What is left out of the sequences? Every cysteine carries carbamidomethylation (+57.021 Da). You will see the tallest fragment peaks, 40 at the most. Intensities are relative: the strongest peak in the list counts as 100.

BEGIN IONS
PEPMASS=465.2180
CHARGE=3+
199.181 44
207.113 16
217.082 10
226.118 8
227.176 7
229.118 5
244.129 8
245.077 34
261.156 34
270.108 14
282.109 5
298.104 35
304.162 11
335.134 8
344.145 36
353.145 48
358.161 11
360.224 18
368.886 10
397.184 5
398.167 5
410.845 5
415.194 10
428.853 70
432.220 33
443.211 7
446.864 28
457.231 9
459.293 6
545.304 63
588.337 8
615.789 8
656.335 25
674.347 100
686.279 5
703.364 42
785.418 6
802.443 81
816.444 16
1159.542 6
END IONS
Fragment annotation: 674.347 = y5, 802.443 = y6, 545.304 = y4, 298.104 = internal-AD[-18.0106]E, 432.220 = y3, 656.335 = y5-H2O, 207.113 = a2, 304.162 = y2, 415.194 = y3-NH3, 615.789 = y10++, 785.418 = y6-NH3, 1159.542 = y9
ID: YAD[-18.0106]EMKEIQER
Match probability: 60%
Alternative assignments: YADE[-18.0106]MKEIQER, probability 30%
Localization is not certain.
Taxon: Homo sapiens; Neutral mass: 1392.632 Da

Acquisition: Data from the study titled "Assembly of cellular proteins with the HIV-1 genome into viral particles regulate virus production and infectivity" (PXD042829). Sample source (organism): Homo sapiens. Enzyme: trypsin. Instrument used: Q Exactive. Fragments with a clear isotope pattern were recalculated as singly charged ions.